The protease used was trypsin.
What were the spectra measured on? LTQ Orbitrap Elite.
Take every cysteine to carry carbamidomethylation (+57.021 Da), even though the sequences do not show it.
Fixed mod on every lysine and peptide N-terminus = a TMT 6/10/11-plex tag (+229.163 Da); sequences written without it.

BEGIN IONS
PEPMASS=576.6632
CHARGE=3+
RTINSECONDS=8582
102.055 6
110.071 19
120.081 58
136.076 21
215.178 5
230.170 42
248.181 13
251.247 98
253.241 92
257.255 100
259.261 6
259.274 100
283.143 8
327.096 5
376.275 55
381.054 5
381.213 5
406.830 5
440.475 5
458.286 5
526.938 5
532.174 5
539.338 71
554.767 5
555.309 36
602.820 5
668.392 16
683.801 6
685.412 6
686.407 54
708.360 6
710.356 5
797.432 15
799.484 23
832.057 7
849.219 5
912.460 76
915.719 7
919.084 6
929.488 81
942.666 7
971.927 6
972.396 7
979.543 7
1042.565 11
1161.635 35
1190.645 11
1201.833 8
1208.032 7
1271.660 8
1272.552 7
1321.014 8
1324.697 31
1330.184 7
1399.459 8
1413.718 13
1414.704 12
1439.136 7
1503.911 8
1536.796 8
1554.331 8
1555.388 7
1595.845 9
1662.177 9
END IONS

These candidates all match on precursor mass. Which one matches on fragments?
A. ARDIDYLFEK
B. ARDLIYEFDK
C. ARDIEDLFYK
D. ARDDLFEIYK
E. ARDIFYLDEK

C, ARDIEDLFYK. Matching b and y ions: 3 for A, 3 for B, 8 for C, 3 for D and 3 for E.

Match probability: 99%
Peak identities: 929.488 b6; 912.460 b6-NH3; 539.338 y2; 120.081 immonium F; 376.275 y1; 686.407 y3; 230.170 intact tag; 555.309 b3-NH3; 799.484 y4; 136.076 immonium Y; 668.392 b4-NH3; 797.432 b5-NH3; 1042.565 b7; 1271.660 y8; 102.055 immonium E; 685.412 b4